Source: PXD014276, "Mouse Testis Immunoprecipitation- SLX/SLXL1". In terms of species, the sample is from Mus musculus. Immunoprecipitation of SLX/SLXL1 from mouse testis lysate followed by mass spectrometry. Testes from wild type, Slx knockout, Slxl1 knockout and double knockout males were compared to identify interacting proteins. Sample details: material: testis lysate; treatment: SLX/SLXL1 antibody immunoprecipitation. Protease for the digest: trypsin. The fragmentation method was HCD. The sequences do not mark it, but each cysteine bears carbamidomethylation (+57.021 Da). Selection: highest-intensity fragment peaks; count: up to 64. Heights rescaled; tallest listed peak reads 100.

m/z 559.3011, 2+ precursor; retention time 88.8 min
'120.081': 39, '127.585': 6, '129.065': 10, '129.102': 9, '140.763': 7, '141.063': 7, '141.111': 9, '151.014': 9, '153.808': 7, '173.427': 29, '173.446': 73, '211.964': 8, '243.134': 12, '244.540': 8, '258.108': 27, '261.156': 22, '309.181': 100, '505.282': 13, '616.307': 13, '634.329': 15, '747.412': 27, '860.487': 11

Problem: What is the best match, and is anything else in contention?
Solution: AGEIIEMINK
Confidence in the match: 0.99

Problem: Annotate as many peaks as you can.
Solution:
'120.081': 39 ?, '127.585': 6 ?, '129.065': 10 b2, '129.102': 9 y1-H2O, '140.763': 7 ?, '141.063': 7 ?, '141.111': 9 ?, '151.014': 9 ?, '153.808': 7 ?, '173.427': 29 ?, '173.446': 73 ?, '211.964': 8 ?, '243.134': 12 ?, '244.540': 8 ?, '258.108': 27 b3, '261.156': 22 y2, '309.181': 100 ?, '505.282': 13 y4, '616.307': 13 y5-H2O, '634.329': 15 y5, '747.412': 27 y6, '860.487': 11 y7

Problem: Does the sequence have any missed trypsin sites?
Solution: Missed cleavages: none.

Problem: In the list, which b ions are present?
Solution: b2 and b3.